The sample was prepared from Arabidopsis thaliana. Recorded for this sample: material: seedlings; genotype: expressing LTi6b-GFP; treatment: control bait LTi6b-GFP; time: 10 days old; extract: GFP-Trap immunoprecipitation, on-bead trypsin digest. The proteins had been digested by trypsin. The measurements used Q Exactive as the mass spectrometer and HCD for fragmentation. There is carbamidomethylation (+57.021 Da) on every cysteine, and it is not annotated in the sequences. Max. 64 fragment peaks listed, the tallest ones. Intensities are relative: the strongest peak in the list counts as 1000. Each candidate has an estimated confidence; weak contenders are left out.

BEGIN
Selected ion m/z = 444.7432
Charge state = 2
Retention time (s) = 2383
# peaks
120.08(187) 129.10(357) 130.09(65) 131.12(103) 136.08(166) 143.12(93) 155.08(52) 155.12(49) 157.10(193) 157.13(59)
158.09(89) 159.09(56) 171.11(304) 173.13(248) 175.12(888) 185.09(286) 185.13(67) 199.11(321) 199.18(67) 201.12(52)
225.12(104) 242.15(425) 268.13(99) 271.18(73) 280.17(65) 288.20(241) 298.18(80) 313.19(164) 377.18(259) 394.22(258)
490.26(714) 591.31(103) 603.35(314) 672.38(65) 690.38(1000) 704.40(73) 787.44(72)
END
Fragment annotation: 690.38 (y6); 175.12 (y1); 490.26 (y4); 199.11 (b2); 603.35 (y5); 171.11 (a2); 185.09 (internal-PS); 377.18 (y3); 394.22 (y7(2+)); 173.13 (internal-SI-28); 157.10 (internal-PS-28); 268.13 (b3-18); 158.09 (y1-17); 298.18 (internal-PSI); 787.44 (y7); 280.17 (internal-PSI-18); 672.38 (y6-18); 201.12 (internal-SI)
Peptide: TPSILSDR
Match confidence: 99%
Close rivals: none
Precursor error: +0.7 ppm
Bonds covered: 6 of 7
Neutral mass: 887.472 Da
Termini: one end was not made by the enzyme
Order not fixed by the main ion series: S6-D7